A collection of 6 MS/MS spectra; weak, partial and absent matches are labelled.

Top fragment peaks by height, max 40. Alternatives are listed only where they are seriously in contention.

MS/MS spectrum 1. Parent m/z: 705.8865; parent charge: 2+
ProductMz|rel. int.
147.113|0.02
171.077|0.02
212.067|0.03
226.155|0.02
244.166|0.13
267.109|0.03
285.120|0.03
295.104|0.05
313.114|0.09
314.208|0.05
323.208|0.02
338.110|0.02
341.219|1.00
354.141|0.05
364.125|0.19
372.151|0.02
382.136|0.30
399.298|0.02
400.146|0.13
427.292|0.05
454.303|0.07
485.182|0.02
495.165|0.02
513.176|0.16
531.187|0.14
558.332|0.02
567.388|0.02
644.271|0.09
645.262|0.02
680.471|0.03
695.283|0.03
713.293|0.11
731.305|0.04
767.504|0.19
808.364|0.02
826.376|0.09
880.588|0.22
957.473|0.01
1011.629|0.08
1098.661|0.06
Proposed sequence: GN[-17.0265]GTSMISLIIPPK
Probability correct: 70%
Neutral mass: 1409.758 Da
Matched peaks: 147.113 = y1, 212.067 = b3, 226.155 = y2-H2O, 244.166 = y2, 285.120 = a4, 295.104 = b4-H2O, 313.114 = b4, 314.208 = internal-ISL, 323.208 = y3-H2O, 341.219 = y3, 372.151 = a5, 382.136 = b5-H2O, 400.146 = b5, 427.292 = internal-ISLI, 454.303 = y4, 513.176 = b6-H2O, 531.187 = b6, 567.388 = y5, 644.271 = b7, 680.471 = y6, 713.293 = b8-H2O, 731.305 = b8, 767.504 = y7, 826.376 = b9-H2O, 880.588 = y8, 957.473 = b10, 1011.629 = y9, 1098.661 = y10

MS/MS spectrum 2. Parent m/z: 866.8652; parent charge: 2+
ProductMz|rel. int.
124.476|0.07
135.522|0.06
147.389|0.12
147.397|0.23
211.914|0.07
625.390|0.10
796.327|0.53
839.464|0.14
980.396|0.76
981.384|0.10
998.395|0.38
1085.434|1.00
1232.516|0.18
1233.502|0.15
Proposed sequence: LDTGNFSW[+15.9949]GSEC[+57.0215]STR
Probability correct: 40%
Neutral mass: 1731.716 Da
Matched peaks: 796.327 = y7, 980.396 = y8-H2O, 981.384 = y8-NH3, 998.395 = y8, 1085.434 = y9, 1232.516 = y10

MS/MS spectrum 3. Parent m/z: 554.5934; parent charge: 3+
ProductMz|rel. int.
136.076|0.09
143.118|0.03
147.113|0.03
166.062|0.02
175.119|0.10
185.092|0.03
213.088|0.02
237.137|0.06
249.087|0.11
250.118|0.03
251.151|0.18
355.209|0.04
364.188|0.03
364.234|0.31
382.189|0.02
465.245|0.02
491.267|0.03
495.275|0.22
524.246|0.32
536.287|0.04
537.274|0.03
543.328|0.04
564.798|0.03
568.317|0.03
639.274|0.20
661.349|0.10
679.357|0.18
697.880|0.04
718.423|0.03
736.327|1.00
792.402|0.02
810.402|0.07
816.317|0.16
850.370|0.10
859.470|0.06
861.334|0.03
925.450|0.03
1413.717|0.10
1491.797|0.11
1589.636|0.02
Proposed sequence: IHLMPSMNPDGYER as its M+2 isotope
Probability correct: 99%
Formula: C71H110N20O22S2 | Backbone bonds with an ion: 9 of 13 | Protein match: Carboxypeptidase D-like isoform X1 (LOC113502763, A0A7E5WJC2) | Residues: 542-555 | Species: Trichoplusia ni | Neutral mass: 1660.758 Da (M+2 peak)
Matched peaks: 136.076 = imm(Y), 175.119 = y1, 185.092 = internal-PS, 213.088 = internal-PD, 251.151 = b2, 364.234 = b3, 382.189 = internal-HLM, 495.275 = b4, 524.246 = y4, 639.274 = y5, 661.349 = b6-H2O, 679.357 = b6, 736.327 = y6, 810.402 = b7, 850.370 = y7

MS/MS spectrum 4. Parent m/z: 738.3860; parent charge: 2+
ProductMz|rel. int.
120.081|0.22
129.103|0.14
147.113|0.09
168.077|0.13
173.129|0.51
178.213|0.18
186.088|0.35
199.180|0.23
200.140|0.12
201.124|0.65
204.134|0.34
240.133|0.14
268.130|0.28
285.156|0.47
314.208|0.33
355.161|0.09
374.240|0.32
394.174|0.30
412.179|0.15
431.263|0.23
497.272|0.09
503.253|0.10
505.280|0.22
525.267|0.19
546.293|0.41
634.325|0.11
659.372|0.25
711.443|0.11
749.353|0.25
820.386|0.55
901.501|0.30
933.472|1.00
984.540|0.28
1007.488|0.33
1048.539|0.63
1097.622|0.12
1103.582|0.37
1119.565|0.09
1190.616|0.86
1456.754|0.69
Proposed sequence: QGVSGILADEMGLGK as its M+1 isotope
Probability correct: 99%
Formula: C62H107N17O22S | Backbone bonds with an ion: 11 of 14 | Neutral mass: 1474.757 Da (M+1 peak)
Matched peaks: 129.103 = y1-H2O, 147.113 = y1, 168.077 = b2-H2O, 186.088 = b2, 204.134 = y2, 268.130 = b3-NH3, 285.156 = b3, 355.161 = b4-NH3, 374.240 = y4, 412.179 = b5-NH3, 505.280 = y5, 525.267 = b6-NH3, 634.325 = y6, 749.353 = y7, 820.386 = y8, 933.472 = y9, 1103.582 = y11, 1190.616 = y12

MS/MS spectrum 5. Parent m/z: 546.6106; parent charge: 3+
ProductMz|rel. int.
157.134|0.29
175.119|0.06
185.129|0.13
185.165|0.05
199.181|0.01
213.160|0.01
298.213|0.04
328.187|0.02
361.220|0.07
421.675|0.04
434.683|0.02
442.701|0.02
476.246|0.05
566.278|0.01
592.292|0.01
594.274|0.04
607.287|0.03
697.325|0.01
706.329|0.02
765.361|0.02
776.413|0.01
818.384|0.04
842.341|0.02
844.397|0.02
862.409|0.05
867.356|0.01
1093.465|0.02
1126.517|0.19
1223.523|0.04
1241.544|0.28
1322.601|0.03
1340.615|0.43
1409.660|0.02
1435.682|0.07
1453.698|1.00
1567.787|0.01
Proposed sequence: AILVDLEPGTMDSVR + a sodium ion in place of a proton (+21.982 Da) (site open)
Probability correct: 90%
Neutral mass: 1636.810 Da
Matched peaks: 157.134 = a2, 175.119 = y1, 185.129 = b2, 185.165 = internal-LV-CO, 213.160 = internal-LV, 298.213 = b3, 328.187 = internal-LVD, 361.220 = y3, 476.246 = y4, 607.287 = y5, 765.361 = y7, 776.413 = b7, 844.397 = y8-H2O, 862.409 = y8, 1126.517 = y10, 1241.544 = y11, 1322.601 = y12-H2O, 1340.615 = y12, 1435.682 = y13-H2O, 1453.698 = y13

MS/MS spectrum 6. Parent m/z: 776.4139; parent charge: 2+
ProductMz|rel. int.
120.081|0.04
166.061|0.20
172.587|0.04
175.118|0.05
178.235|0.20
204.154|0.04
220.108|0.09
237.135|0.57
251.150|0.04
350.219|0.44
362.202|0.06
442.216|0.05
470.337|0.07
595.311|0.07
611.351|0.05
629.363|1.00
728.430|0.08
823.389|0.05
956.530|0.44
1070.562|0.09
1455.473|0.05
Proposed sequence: VHLMNPMVPGLTGGK as its M+1 isotope
Probability correct: 99%
Formula: C68H115N19O18S2 | Backbone bonds with an ion: 7 of 14 | Neutral mass: 1550.813 Da (M+1 peak)
Matched peaks: 237.135 = b2, 251.150 = internal-HL, 350.219 = b3, 362.202 = y4, 595.311 = b5, 611.351 = y7-H2O, 629.363 = y7, 728.430 = y8, 823.389 = b7, 956.530 = y10, 1070.562 = y11

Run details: Organisms in this study: Spodoptera frugiperda and Trichoplusia ni. Protease for the digest: trypsin. These are deconvoluted peaks, so an ion of higher charge, the precursor included, can appear at its 1+ m/z.